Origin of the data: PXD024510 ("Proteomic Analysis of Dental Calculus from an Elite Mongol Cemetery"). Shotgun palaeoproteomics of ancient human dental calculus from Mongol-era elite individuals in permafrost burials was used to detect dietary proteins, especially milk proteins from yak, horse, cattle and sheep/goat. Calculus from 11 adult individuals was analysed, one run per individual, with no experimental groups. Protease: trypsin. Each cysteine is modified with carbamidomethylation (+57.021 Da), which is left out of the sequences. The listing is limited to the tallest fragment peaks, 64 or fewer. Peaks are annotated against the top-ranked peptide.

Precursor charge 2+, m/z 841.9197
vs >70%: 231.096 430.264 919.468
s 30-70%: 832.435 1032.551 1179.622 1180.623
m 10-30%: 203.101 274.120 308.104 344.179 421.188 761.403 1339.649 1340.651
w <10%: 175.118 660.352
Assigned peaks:
203.101	a2
231.096	b2
274.120	internal-LC
308.104	internal-CF
344.179	b3
421.188	internal-LCF
430.264	y4
660.352	y6
761.403	y7
832.435	y8
919.468	y9
1032.551	y10
1179.622	y11
1180.623	y11 13C
1339.649	y12
Matches:
1) TELCFLSATTEPSVK [very high, 99%]
PTMs: only the fixed ones | Precursor mass error: +0.9 ppm | Share of listed intensity explained: 95% | Bond coverage: 9 of 14 | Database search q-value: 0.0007